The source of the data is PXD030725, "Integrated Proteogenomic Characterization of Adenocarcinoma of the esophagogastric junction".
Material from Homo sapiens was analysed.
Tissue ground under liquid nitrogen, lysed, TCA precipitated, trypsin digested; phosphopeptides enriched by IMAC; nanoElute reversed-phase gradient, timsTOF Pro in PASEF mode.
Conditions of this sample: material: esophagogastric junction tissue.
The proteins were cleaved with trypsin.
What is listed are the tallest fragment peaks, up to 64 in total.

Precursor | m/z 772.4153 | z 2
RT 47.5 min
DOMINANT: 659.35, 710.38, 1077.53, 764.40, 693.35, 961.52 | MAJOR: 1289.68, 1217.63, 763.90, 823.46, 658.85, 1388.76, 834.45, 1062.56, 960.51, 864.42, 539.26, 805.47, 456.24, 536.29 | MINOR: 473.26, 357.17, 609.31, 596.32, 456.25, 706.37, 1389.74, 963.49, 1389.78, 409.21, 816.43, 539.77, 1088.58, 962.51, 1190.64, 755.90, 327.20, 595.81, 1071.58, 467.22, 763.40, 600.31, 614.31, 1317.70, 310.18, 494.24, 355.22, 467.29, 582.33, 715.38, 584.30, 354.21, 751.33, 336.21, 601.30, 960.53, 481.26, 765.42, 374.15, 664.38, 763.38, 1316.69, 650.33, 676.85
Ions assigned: y3 = 354.21; y4 = 467.29; y5 = 582.33; y6 = 710.38; y7 = 823.46; y8 = 960.53; y9 = 1088.58; y10 = 1217.63; y10++ = 609.31; y11 = 1316.69; y11++ = 658.85; y12++ = 715.38; b3 = 327.20; b4 = 456.25; b5 = 584.30; b7 = 834.45; b8 = 962.51; b9 = 1077.53; b9++ = 539.26; b10 = 1190.64; b10++ = 595.81; b11 = 1289.68; b12 = 1388.76; y6-NH3 = 693.35; y7-H2O = 805.47; y9-NH3 = 1071.58; y9-NH3++ = 536.29; y10-H2O++ = 600.31; y11-NH3++ = 650.33; y12-H2O++ = 706.37; b3-NH3 = 310.18; b7-H2O = 816.43; b7-NH3++ = 409.21; precursor-H2O++ = 763.40; precursor-NH3++ = 763.90; int VEQ = 357.17; int VEQH = 494.24; b10++ isotope = 596.32; precursor-NH3++ isotope = 764.40; y11 isotope = 1317.70
Proposed sequence: NLVEQHIQDIVVH
Est. probability: 99%
Not ruled out: n/a
Modified residues: none; Mass error: +0.4 ppm; Matched intensity: 66%; Bonds covered: 12 of 12; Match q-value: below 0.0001; Protein's organism: Homo sapiens; Observed mass: 1542.816 Da